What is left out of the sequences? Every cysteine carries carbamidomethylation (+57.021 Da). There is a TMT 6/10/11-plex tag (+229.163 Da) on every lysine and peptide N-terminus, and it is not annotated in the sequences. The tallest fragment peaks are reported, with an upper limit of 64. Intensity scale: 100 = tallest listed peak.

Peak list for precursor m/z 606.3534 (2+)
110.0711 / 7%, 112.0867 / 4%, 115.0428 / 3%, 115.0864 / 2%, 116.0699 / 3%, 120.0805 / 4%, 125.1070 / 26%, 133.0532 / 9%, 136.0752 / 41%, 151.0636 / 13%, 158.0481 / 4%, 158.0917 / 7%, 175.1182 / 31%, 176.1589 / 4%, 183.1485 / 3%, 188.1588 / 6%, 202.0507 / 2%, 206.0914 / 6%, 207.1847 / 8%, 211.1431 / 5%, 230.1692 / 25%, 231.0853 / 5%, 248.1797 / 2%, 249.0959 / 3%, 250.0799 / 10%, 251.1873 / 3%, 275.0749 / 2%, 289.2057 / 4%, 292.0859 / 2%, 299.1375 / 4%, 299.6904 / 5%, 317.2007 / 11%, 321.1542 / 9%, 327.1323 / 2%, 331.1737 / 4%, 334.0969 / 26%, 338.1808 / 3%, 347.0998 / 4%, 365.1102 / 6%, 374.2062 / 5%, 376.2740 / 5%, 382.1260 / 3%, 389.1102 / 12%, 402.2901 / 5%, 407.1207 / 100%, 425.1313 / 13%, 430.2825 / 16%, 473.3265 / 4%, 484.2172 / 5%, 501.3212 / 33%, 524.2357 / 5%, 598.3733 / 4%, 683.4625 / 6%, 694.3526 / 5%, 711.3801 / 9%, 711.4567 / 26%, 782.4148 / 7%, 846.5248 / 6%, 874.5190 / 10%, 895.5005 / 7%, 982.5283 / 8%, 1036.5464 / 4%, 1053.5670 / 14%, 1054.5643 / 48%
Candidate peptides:
#1 SLAPLYYR (prob. 99%)
Modified residues: only the fixed ones
Calculated mass: 1210.6913 Da
Error: +0.8 ppm
Observed mass: 1210.692 Da
Fragment matches:
110.0711 / 7% [?], 112.0867 / 4% [imm R-NH3], 115.0428 / 3% [?], 115.0864 / 2% [?], 116.0699 / 3% [?], 120.0805 / 4% [?], 125.1070 / 26% [?], 133.0532 / 9% [?], 136.0752 / 41% [imm Y], 151.0636 / 13% [?], 158.0481 / 4% [?], 158.0917 / 7% [y1-NH3], 175.1182 / 31% [y1], 176.1589 / 4% [?], 183.1485 / 3% [?], 188.1588 / 6% [?], 202.0507 / 2% [?], 206.0914 / 6% [?], 207.1847 / 8% [?], 211.1431 / 5% [?], 230.1692 / 25% [whole tag], 231.0853 / 5% [?], 248.1797 / 2% [?], 249.0959 / 3% [?], 250.0799 / 10% [?], 251.1873 / 3% [?], 275.0749 / 2% [?], 289.2057 / 4% [a1], 292.0859 / 2% [?], 299.1375 / 4% [?], 299.6904 / 5% [?], 317.2007 / 11% [b1], 321.1542 / 9% [y2-NH3], 327.1323 / 2% [?], 331.1737 / 4% [?], 334.0969 / 26% [?], 338.1808 / 3% [y2], 347.0998 / 4% [?], 365.1102 / 6% [?], 374.2062 / 5% [int PLY], 376.2740 / 5% [?], 382.1260 / 3% [?], 389.1102 / 12% [?], 402.2901 / 5% [a2], 407.1207 / 100% [?], 425.1313 / 13% [?], 430.2825 / 16% [b2], 473.3265 / 4% [a3], 484.2172 / 5% [y3-NH3], 501.3212 / 33% [b3], 524.2357 / 5% [?], 598.3733 / 4% [b4], 683.4625 / 6% [a5], 694.3526 / 5% [y5-NH3], 711.3801 / 9% [y5], 711.4567 / 26% [b5], 782.4148 / 7% [y6], 846.5248 / 6% [a6], 874.5190 / 10% [b6], 895.5005 / 7% [y7], 982.5283 / 8% [?], 1036.5464 / 4% [?], 1053.5670 / 14% [?], 1054.5643 / 48% [?]

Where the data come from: Organism: Nematostella vectensis. Sample conditions: material: decellularized mesoglea (extracellular matrix). Proteins were subjected to digestion with trypsin. Run on Q Exactive.